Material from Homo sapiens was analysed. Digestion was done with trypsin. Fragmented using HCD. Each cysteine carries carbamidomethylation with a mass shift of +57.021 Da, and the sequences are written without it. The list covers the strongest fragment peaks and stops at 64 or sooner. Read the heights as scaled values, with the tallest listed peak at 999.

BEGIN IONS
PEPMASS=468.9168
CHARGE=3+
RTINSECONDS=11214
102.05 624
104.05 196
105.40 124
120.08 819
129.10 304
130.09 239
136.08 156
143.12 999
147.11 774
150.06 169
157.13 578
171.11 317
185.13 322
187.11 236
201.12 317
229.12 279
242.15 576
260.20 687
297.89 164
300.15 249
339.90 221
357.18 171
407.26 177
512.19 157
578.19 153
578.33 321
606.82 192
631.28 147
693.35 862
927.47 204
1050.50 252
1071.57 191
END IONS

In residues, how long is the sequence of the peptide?
Number of residues: 13.

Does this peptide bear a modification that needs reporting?
Negative.

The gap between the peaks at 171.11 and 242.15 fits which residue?
Observed difference: 71.04. Matching residue: alanine (A). Residue mass: 71.04.

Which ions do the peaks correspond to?
a2: 143.12
y6: 693.35
immonium F: 120.08
y1: 147.11
y2: 260.20
immonium E: 102.05
int. LA-CO: 157.13
b3: 242.15
int. LA: 185.13
y5: 578.33
int. LD-CO: 201.12
b2: 171.11
y1-H2O: 129.10
int. LD: 229.12
y9: 1050.50
int. ALD: 300.15
y1-NH3: 130.09
y3: 407.26

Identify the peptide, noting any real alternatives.
GLALDLEDGNFLK (0.99)

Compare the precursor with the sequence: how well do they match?
Calculated m/z 468.9172 implies an error of -0.8 ppm.